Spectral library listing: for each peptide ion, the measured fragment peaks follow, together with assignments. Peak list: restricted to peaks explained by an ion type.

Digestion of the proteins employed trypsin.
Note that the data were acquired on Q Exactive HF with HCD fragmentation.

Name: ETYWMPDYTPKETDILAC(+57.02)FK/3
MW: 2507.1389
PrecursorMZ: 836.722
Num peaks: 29
203.102 47 a2
213.087 195 b2-H2O
231.097 59 b2
294.181 78 y2
322.153 72 int. YW-CO
350.150 142 int. YW
376.150 292 b3-H2O
394.159 71 b3
454.210 105 y3
525.249 107 y4
562.227 220 b4-H2O
580.238 61 b4
638.327 57 y5
661.340 89 y11^2
711.867 41 y12^2
751.405 58 y6
784.389 52 y13-H2O^2
793.399 117 y13^2
850.912 43 y14^2
890.431 74 y15-H2O^2
899.438 999 y15^2
956.452 54 y16-NH3^2
964.960 416 y16^2
967.488 85 y8
1057.996 133 y17^2
1096.528 61 y9
1139.536 95 y18^2
1321.685 375 y11
1422.724 51 y12
Posterior probability: 99%

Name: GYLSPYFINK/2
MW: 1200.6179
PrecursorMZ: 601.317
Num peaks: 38
84.081 70 imm(K-NH3)
86.097 768 imm(L/I)
120.081 107 imm(F)
129.102 162 y1-H2O
136.075 431 imm(Y)
147.112 89 y1
173.128 120 int. LS-CO
185.093 28 int. SP
193.097 999 a2
201.123 242 int. LS
221.091 736 b2
233.128 65 int. PY-CO
244.129 45 y2-NH3
261.123 126 int. PY
261.156 251 y2
283.142 28 int. YF-CO
311.140 30 int. YF
334.175 276 b3
348.155 68 int. SPY
374.240 155 y3
375.199 26 int. FIN
391.215 347 y6^2
403.192 37 b4-H2O
408.190 232 int. PYF
421.207 120 b4
434.731 62 y7^2
482.271 35 y8-H2O^2
495.224 112 int. SPYF
521.309 160 y4
592.310 48 precursor-H2O^2
684.372 124 y5
764.396 38 y6-NH3
781.423 901 y6
850.443 44 y7-H2O
851.429 36 y7-NH3
868.453 789 y7
963.527 48 y8-H2O
981.536 307 y8
Posterior probability: 99%

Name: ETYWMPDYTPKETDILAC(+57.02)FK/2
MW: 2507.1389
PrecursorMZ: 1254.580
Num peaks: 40
213.086 83 b2-H2O
231.097 34 b2
294.182 76 y2
322.155 43 int. YW-CO
350.149 93 int. YW
376.150 232 b3-H2O
394.161 283 b3
451.195 40 int. TYW
454.211 142 y3
477.197 52 int. PDYT
525.253 125 y4
552.244 165 a4
562.229 146 b4-H2O
580.240 281 b4
638.334 107 y5
683.281 45 a5
693.269 88 b5-H2O
711.278 170 b5
751.415 129 y6
866.434 34 y7
890.430 31 y15-H2O^2
899.440 508 y15^2
964.960 147 y16^2
967.493 82 y8
1058.007 63 y17^2
1058.500 120 y17^2 M+1
1096.538 57 y9
1139.532 47 y18^2
1187.464 39 b9
1245.584 150 precursor-H2O^2
1246.070 360 precursor-NH3^2
1321.681 457 y11
1422.730 152 y12
1585.790 143 y13
1700.820 61 y14
1757.736 40 b14
1779.883 67 y15-H2O
1780.848 67 y15-NH3
1797.882 999 y15
1928.919 124 y16
Posterior probability: 99%